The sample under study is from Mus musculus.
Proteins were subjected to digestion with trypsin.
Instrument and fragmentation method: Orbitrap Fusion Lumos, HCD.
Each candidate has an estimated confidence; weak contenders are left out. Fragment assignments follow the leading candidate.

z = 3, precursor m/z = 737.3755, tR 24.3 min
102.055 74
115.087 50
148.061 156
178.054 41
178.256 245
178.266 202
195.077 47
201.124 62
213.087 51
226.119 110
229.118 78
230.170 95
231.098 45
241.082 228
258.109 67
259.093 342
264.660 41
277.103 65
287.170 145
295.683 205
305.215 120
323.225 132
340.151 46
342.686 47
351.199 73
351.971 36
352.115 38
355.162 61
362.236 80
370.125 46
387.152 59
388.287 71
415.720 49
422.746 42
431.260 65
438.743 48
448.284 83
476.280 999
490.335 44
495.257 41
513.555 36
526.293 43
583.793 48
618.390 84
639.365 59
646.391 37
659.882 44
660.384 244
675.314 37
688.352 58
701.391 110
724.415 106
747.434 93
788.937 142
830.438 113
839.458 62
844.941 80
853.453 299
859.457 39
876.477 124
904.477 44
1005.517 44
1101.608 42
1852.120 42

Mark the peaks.
148.061 y1 +E; 277.103 y2 +E; 362.236 b1 +[+304.2071]-G; 476.280 b2 +N; 701.391 b4 +PQ; 830.438 b5 +E; 660.384 b7(2+) +GK[+304.2071]; 724.415 b8(2+) +Q; 788.937 b9(2+) +E; 853.453 b10(2+) +E; 259.093 y2-18; 844.941 b10-17(2+); 448.284 a2; 201.124 int. EV-28; 226.119 int. PQ; 229.118 int. EV; 258.109 int. QE; 355.162 int. PQE; 387.152 int. QEE; 490.335 int. GK[+304.2071]; 618.390 int. GK[+304.2071]Q; 747.434 int. QEGK[+304.2071]; 102.055 imm(E); 305.215 whole tag

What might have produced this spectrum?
{"[+304.2071]-GNPQEGK[+304.2071]QEEVEEE": "confident, 99%"}